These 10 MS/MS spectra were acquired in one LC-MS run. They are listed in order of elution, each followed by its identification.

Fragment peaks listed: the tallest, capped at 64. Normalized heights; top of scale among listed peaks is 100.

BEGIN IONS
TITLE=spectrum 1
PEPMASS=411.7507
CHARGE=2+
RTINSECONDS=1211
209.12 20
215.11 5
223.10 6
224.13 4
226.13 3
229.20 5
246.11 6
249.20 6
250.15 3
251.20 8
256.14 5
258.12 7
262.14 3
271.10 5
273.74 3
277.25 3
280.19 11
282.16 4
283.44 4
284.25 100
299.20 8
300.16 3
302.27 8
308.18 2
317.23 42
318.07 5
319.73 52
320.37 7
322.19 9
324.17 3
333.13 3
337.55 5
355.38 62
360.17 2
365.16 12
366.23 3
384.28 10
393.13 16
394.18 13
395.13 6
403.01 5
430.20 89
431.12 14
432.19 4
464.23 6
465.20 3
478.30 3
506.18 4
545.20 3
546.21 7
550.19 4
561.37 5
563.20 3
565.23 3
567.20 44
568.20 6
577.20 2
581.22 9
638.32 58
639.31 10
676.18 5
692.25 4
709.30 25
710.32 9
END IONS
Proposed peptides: {"LAAHLAAR": 0.99}
Modifications: none
Theoretical neutral mass: 821.4872 Da
Share of listed intensity explained: 70%
Assignments: 246.11 y2 | 317.23 y3 | 430.20 y4 | 567.20 y5 | 284.25 y5²⁺ | 638.32 y6 | 319.73 y6²⁺ | 709.30 y7 | 355.38 y7²⁺ | 256.14 b3 | 393.13 b4 | 506.18 b5 | 577.20 b6 | 299.20 y3-H2O | 550.19 y5-NH3 | 365.16 a4 | 431.12 y4+i | 568.20 y5+i | 639.31 y6+i | 710.32 y7+i

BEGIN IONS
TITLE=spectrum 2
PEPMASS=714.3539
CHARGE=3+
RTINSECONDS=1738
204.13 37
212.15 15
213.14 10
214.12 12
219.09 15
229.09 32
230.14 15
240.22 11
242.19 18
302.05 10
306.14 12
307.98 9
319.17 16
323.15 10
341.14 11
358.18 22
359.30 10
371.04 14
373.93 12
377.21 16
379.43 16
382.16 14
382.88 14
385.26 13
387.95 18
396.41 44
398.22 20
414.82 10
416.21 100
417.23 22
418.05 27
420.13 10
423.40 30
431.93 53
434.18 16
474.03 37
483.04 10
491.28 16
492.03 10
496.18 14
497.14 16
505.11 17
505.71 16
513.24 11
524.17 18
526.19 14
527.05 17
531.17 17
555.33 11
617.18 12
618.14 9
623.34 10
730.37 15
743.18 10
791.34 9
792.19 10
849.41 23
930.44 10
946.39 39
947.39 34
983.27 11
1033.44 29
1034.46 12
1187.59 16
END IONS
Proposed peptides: {"NNEKPAHAFVSPGFTQPDGK": 0.99}
Modifications: none
Theoretical neutral mass: 2140.0338 Da
Share of listed intensity explained: 44%
Organism: Bacillus subtilis
Assignments: 204.13 y2 | 319.17 y3 | 416.21 y4 | 323.15 y6²⁺ | 849.41 y8 | 946.39 y9 | 474.03 y9²⁺ | 1033.44 y10 | 229.09 b2 | 358.18 b3 | 791.34 b7 | 396.41 b7²⁺ | 398.22 y4-H2O | 341.14 b3-NH3 | 431.93 b8²⁺ or b12³⁺ | 417.23 y4+i | 1034.46 y10+i

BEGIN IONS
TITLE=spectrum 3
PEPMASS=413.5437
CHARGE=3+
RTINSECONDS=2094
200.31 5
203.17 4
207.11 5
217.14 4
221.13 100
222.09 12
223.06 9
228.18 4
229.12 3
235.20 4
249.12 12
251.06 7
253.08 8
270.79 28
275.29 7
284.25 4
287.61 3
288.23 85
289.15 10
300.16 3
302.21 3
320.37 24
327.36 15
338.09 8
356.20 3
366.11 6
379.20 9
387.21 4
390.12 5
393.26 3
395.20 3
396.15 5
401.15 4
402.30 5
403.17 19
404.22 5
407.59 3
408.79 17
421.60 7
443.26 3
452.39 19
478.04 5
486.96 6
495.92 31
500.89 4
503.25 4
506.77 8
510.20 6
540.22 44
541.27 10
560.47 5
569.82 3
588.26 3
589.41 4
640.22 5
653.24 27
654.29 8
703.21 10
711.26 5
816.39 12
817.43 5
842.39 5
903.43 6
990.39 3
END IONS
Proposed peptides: {"TFSSYLHDIR": 0.99}
Modifications: none
Theoretical neutral mass: 1237.6091 Da
Share of listed intensity explained: 63%
Organism: Bacillus subtilis
Assignments: 288.23 y2 | 403.17 y3 | 540.22 y4 | 270.79 y4²⁺ | 653.24 y5 | 327.36 y5²⁺ | 816.39 y6 | 408.79 y6²⁺ | 903.43 y7 | 452.39 y7²⁺ | 990.39 y8 | 495.92 y8²⁺ | 249.12 b2 | 221.13 a2 | 404.22 y3+i | 541.27 y4+i | 654.29 y5+i | 817.43 y6+i

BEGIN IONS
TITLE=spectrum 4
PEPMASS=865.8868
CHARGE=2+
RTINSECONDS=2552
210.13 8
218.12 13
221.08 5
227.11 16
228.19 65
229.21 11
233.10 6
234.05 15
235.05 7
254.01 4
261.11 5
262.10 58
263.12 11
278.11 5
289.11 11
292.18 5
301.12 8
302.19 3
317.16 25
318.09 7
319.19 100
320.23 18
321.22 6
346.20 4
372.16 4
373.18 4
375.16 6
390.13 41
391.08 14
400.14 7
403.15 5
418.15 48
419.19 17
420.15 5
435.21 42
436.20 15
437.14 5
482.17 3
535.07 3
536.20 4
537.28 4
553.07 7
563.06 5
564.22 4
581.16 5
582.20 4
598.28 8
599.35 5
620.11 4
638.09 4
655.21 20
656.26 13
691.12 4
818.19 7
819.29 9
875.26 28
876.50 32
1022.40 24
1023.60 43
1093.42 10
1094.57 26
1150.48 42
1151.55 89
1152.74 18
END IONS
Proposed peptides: {"TC(cam)GVYGAFGYGYPYR": 0.99}
Modifications: carbamidomethylation on C2
Theoretical neutral mass: 1729.7559 Da
Share of listed intensity explained: 46%
Organism: Bacillus subtilis
Assignments: 435.21 y3 | 598.28 y4 | 655.21 y5 | 875.26 y7 | 1022.40 y8 | 1093.42 y9 | 1150.48 y10 | 262.10 b2 | 319.19 b3 | 418.15 b4 | 581.16 b5 | 301.12 b3-H2O | 400.14 b4-H2O | 234.05 a2 | 390.13 a4 | 419.19 b4+i | 436.20 y3+i

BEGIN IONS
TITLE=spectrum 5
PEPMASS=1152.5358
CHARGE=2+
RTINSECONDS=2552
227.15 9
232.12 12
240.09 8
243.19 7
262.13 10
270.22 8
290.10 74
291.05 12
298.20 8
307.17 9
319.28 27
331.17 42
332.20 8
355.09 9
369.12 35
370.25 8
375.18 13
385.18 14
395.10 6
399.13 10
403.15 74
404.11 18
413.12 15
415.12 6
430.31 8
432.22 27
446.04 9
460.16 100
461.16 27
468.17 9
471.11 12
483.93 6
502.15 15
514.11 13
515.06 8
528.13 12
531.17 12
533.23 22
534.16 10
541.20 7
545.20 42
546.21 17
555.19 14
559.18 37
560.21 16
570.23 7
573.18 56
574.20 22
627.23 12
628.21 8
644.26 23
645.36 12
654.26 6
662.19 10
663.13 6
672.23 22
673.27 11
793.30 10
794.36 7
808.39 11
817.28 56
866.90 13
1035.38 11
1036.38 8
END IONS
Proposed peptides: {"GIC(cam)EIVPEADGQNQMETLSGR": 0.99}
Modifications: carbamidomethylation on C3
Theoretical neutral mass: 2303.0522 Da
Share of listed intensity explained: 48%
Organism: Bacillus subtilis
Assignments: 232.12 y2 | 319.28 y3 | 432.22 y4 | 533.23 y5 | 662.19 y6 | 793.30 y7 | 1035.38 y9 | 817.28 y15²⁺ | 331.17 b3 | 460.16 b4 | 573.18 b5 | 672.23 b6 | 415.12 y4-NH3 | 555.19 b5-H2O | 654.26 b6-H2O | 545.20 a5 | 644.26 a6 or y6-H2O | 461.16 b4+i | 534.16 y5+i | 574.20 b5+i | 673.27 b6+i | 1036.38 y9+i

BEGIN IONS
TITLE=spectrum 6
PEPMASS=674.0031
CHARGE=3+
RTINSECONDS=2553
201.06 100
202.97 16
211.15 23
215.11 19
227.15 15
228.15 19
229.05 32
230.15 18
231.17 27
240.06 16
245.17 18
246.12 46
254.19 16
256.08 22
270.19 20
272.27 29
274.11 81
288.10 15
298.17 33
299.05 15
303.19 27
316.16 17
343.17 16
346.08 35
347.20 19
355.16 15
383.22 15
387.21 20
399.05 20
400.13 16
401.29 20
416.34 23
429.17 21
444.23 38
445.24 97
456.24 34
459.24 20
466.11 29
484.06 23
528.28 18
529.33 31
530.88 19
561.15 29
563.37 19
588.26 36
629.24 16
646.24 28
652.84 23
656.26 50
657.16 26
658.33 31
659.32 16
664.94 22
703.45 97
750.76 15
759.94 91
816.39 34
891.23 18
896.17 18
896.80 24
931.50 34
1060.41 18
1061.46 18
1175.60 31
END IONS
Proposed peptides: {"EVSWLTEDEDSAELIRK": 0.99}
Modifications: none
Theoretical neutral mass: 2018.9797 Da
Share of listed intensity explained: 41%
Organism: Bacillus subtilis
Assignments: 303.19 y2 | 416.34 y3 | 529.33 y4 | 658.33 y5 | 816.39 y7 | 931.50 y8 | 466.11 y8²⁺ | 1060.41 y9 | 530.88 y9²⁺ | 1175.60 y10 | 588.26 y10²⁺ | 652.84 y11²⁺ | 703.45 y12²⁺ | 759.94 y13²⁺ | 229.05 b2 | 316.16 b3 | 646.24 b11²⁺ | 211.15 b2-H2O | 201.06 a2 | 288.10 a3 | 659.32 y5+i

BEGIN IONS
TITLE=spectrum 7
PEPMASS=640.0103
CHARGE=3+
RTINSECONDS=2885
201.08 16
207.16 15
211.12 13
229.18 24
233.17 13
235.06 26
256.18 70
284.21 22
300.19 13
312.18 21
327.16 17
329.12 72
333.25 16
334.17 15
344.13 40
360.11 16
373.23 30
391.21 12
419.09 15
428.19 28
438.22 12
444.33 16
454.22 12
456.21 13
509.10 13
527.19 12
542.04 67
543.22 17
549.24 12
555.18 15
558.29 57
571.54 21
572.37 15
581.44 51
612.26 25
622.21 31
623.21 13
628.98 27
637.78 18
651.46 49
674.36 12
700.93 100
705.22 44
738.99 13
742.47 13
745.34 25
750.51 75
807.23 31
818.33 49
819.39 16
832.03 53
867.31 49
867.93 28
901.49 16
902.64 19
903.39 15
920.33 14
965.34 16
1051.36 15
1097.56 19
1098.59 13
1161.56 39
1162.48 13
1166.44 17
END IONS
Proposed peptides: {"AIAAETSLPVM(ox)LYNVPGR": 0.99}
Modifications: oxidation on M11
Theoretical neutral mass: 1917.0030 Da
Share of listed intensity explained: 39%
Organism: Bacillus subtilis
Assignments: 329.12 y3 | 428.19 y4 | 542.04 y5 | 705.22 y6 | 818.33 y7 | 965.34 y8 | 1161.56 y10 | 581.44 y10²⁺ | 637.78 y11²⁺ | 832.03 y15²⁺ | 867.31 y16²⁺ | 256.18 b3 | 327.16 b4 | 456.21 b5 | 312.18 y3-NH3 | 438.22 b5-H2O | 543.22 y5+i | 819.39 y7+i | 1162.48 y10+i

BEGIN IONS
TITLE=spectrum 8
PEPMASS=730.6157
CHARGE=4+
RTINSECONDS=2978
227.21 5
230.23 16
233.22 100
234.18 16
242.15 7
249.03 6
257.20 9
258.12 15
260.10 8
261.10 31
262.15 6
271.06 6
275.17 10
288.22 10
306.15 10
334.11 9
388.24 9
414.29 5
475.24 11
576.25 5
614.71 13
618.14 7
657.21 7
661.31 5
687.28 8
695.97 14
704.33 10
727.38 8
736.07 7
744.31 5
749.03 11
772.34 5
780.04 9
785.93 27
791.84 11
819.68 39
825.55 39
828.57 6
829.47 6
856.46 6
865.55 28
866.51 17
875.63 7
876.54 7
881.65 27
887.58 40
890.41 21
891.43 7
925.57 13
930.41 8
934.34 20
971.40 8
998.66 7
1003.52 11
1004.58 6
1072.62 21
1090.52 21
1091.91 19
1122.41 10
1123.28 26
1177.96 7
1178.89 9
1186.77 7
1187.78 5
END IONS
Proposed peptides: {"LFWTQTFEHPLEYHSLADQTSLQK": 0.99}
Modifications: none
Theoretical neutral mass: 2918.4239 Da
Share of listed intensity explained: 50%
Organism: Bacillus subtilis
Assignments: 275.17 y2 | 388.24 y3 | 475.24 y4 | 576.25 y5 | 704.33 y6 | 890.41 y8 | 1003.52 y9 | 1090.52 y10 | 695.97 y12²⁺ | 865.55 y15²⁺ | 934.34 y16²⁺ | 998.66 y17²⁺ | 1122.41 y19²⁺ | 749.03 y19³⁺ | 1186.77 y20²⁺ | 825.55 y21³⁺ | 887.58 y22³⁺ | 261.10 b2 | 257.20 y2-H2O | 258.12 y2-NH3 | 856.46 y15-H2O²⁺ | 233.22 a2 | 891.43 y8+i | 1004.58 y9+i

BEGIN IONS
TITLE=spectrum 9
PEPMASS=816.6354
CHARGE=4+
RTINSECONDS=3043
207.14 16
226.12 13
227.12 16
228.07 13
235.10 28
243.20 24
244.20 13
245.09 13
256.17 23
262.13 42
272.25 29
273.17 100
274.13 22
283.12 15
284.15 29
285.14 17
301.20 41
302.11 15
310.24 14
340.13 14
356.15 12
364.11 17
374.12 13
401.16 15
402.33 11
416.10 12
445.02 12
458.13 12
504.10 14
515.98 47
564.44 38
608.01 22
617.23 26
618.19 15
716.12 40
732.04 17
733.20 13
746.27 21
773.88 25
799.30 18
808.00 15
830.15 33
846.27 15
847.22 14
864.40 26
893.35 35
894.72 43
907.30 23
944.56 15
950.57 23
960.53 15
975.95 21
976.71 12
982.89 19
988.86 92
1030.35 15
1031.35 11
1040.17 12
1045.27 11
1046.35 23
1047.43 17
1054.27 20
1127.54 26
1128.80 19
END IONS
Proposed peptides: {"NWDEEGNLLNKYEIDTDSPHFEILESR": 0.99}
Modifications: none
Theoretical neutral mass: 3262.5055 Da
Share of listed intensity explained: 50%
Organism: Bacillus subtilis
Assignments: 262.13 y2 | 504.10 y4 | 617.23 y5 | 746.27 y6 | 893.35 y7 | 1030.35 y8 | 1127.54 y9 | 564.44 y9²⁺ | 716.12 y12²⁺ | 830.15 y14²⁺ | 894.72 y15²⁺ | 975.95 y16²⁺ | 1040.17 y17²⁺ | 907.30 y23³⁺ | 988.86 y25³⁺ | 301.20 b2 | 416.10 b3 | 245.09 y2-NH3 | 283.12 b2-H2O | 273.17 a2 or b4²⁺ | 374.12 y3-NH3 or y6²⁺ | 515.98 y13³⁺ or y8²⁺ | 1031.35 y8+i

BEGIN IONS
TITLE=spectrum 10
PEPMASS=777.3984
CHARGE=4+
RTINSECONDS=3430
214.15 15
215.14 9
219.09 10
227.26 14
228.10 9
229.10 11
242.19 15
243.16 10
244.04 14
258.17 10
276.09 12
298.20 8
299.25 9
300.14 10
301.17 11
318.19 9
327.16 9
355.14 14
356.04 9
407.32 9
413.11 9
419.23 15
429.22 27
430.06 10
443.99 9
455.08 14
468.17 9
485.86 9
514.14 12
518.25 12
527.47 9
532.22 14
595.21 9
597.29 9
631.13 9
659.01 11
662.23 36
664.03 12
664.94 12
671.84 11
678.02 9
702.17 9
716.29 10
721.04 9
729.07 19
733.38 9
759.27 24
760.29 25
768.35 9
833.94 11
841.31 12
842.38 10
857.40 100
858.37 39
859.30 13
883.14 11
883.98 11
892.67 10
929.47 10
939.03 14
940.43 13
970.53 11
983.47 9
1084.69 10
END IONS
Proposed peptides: {"QDFHMPIDSEQQINVIQIIPNQLETR": 0.90}
Modifications: none
Theoretical neutral mass: 3105.5553 Da
Share of listed intensity explained: 30%
Organism: Bacillus subtilis
Assignments: 276.09 y2 | 518.25 y4 | 760.29 y6 | 857.40 y7 | 429.22 y7²⁺ | 970.53 y8 | 485.86 y8²⁺ | 244.04 b2 | 841.31 a7 | 858.37 y7+i

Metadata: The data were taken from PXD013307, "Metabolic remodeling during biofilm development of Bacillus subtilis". Species of origin: Bacillus subtilis subsp. subtilis NCIB 3610 = ATCC 6051 = DSM 10. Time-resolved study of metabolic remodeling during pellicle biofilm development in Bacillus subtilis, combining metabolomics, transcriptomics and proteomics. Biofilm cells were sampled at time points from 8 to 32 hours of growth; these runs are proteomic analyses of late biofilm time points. The sample: strain: NCIB 3610; material: pellicle biofilm cells; time: 28 h. The proteins had been digested by trypsin. Frag. method: HCD. Low-resolution MS/MS; allow 0.5 m/z on fragment masses.